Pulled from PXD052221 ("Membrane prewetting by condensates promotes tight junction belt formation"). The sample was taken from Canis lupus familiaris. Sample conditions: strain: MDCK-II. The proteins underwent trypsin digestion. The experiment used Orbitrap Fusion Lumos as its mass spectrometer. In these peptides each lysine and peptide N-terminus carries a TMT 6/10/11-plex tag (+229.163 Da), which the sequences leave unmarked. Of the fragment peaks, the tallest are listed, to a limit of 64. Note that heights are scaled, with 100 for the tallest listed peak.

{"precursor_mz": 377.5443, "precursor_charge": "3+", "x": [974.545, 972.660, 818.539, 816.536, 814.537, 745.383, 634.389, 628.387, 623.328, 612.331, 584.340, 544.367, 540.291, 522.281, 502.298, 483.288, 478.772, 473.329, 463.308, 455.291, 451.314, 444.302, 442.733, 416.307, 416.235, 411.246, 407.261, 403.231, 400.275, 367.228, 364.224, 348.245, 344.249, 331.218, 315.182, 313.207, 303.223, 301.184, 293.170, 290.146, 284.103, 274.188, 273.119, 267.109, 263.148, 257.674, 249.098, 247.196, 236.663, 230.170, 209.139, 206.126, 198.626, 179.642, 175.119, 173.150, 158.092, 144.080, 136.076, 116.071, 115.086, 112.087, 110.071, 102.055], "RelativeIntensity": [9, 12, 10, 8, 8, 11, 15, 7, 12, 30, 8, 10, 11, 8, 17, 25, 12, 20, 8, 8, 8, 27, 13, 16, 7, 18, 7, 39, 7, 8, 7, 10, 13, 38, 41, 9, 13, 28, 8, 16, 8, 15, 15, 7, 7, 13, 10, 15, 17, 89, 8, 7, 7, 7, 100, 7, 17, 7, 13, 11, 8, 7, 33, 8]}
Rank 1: TIM(ox)EHVR - 0.99
Formula: C45[13C]4H84N13[15N]O14S
Mass error: -0.5 ppm
Share of listed intensity explained: 41%
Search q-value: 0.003
Fragment matches:
175.119 y1
230.170 tag ion
331.218 b1
110.071 immonium H
444.302 b2
411.246 y3
158.092 y1-NH3
416.307 a2
274.188 y2
303.223 a1
623.328 y5-CH4SO
540.291 y4
102.055 immonium E
522.281 y4-H2O
112.087 immonium R-NH3
206.126 y3²⁺